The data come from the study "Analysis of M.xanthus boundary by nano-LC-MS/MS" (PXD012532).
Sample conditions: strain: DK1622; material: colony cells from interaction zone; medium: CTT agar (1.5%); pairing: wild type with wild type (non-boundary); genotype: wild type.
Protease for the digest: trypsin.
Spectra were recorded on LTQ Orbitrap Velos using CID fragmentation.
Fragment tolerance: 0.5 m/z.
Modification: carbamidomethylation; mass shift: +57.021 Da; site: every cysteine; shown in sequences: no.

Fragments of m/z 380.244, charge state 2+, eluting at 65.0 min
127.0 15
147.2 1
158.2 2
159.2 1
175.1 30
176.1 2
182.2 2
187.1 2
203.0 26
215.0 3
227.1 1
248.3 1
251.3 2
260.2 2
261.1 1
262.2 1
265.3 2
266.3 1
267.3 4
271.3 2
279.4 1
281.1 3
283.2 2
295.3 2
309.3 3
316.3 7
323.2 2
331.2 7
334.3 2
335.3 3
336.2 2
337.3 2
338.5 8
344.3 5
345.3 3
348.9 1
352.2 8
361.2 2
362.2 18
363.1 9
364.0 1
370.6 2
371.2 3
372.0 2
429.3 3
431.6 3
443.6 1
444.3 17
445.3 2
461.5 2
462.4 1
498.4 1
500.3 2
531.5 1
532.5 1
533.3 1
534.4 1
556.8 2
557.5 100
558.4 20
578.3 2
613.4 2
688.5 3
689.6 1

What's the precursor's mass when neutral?
758.473 Da, i.e. (m/z − 1.00728) × 2.

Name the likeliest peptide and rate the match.
AMILALK
Match probability: 99%
Other contenders: none in contention

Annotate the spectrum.
y5 557.5, a2 175.1, b2 203.0, y5 isotope 558.4, y4 444.3, b3 316.3, y3 331.2, y6 688.5, b4 429.3, b6 613.4, y4 isotope 445.3, b5 500.3, y2 260.2, y6 isotope 689.6

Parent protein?
Glu/Leu/Phe/Val dehydrogenase family protein (MXAN_4327, Q1D4C2), residues 490 to 496.